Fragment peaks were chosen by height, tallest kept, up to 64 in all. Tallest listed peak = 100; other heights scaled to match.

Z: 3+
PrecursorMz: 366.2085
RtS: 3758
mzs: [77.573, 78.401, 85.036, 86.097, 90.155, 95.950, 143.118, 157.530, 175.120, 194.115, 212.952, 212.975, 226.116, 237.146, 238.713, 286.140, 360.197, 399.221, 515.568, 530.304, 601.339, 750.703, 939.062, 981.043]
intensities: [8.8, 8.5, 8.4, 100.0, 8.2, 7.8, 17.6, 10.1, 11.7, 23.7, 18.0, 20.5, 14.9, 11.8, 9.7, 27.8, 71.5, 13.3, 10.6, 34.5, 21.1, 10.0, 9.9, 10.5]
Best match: DGLLPAGLGQR (0.99)
PTMs: none; Theoretical neutral mass: 1095.6037 Da; Mass error: +0.0 ppm; Share of listed intensity explained: 63%; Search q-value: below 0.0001; Protein's organism: Bos taurus; Measured neutral mass: 1095.604 Da; Residues whose order the peaks leave open: D1-L3, G9-Q10
Assigned peaks: 175.120 y_1, 360.197 y_3, 237.146 y_4++, 530.304 y_5, 601.339 y_6, 286.140 b_3, 399.221 b_4, 226.116 PAG internal, 86.097 Imm-L/I

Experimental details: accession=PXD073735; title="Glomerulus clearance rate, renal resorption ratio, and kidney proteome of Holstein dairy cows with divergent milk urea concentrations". The sample analysed here came from Bos taurus. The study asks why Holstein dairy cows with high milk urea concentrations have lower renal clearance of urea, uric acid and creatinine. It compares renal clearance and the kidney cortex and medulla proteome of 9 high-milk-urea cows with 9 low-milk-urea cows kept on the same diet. Sample conditions: strain: German Holstein; material: kidney cortex and medulla; medium: total mixed ration, 15% crude protein. Digestion of the proteins employed trypsin. Acquired on Q Exactive HF.